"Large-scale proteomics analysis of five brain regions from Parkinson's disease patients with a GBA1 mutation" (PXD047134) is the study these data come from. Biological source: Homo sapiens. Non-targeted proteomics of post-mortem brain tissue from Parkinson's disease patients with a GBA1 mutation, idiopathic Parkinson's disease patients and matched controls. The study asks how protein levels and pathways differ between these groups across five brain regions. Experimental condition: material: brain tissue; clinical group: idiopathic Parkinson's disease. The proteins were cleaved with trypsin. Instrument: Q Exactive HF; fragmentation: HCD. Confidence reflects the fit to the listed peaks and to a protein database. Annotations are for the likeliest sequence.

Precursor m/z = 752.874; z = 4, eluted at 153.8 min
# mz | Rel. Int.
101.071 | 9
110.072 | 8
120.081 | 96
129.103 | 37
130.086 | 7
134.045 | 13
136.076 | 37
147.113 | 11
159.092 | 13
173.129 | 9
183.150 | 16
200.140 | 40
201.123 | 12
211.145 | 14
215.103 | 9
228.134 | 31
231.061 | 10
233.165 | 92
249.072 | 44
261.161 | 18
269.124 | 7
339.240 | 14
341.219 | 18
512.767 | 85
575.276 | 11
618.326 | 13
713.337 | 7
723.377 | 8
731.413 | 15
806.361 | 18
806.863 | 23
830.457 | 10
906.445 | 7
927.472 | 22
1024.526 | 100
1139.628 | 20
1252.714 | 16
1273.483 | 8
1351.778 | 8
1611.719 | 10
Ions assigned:
147.113  y(1) +K
927.472  y(8)
1024.526  y(9) +P
512.767  y(9)++
261.161  b(2) +FI
129.103  y(1)-H2O
130.086  y(1)-NH3
233.165  a(2)
183.150  IP-CO internal
211.145  IP internal
339.240  PLK internal
101.071  imm(Q)
110.072  imm(H)
120.081  imm(F)
136.076  imm(Y)
Candidate sequences:
1. FIPLKPC[+57.0215]FYQDFEADIPPQHVSMTK: possible